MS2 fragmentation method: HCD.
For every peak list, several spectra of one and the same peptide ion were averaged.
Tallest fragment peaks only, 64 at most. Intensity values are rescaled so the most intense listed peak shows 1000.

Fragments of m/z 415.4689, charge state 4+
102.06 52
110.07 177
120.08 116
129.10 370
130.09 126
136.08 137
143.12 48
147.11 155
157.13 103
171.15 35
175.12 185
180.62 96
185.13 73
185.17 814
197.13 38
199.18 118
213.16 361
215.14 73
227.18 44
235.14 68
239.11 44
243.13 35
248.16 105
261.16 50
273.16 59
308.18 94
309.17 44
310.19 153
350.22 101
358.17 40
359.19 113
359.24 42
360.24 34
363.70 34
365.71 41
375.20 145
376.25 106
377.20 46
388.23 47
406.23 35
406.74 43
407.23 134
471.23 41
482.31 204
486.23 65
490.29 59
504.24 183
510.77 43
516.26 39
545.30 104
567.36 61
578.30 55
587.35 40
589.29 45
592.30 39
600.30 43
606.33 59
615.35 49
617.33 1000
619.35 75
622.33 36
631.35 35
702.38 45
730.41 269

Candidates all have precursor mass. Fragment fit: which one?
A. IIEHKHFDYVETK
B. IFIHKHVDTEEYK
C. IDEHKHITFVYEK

A, IIEHKHFDYVETK. Match counts for b and y ions: 6 for A, 3 for B and 2 for C.

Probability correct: 0.99
Peak annotations: [(147.11, "y1"), (248.16, "y2"), (377.20, "y3"), (227.18, "b2"), (510.77, "b8(2+)"), (592.30, "b9(2+)"), (129.10, "y1-H2O"), (130.09, "y1-NH3"), (359.19, "y3-H2O"), (199.18, "a2"), (102.06, "imm(E)"), (110.07, "imm(H)"), (120.08, "imm(F)"), (136.08, "imm(Y)")]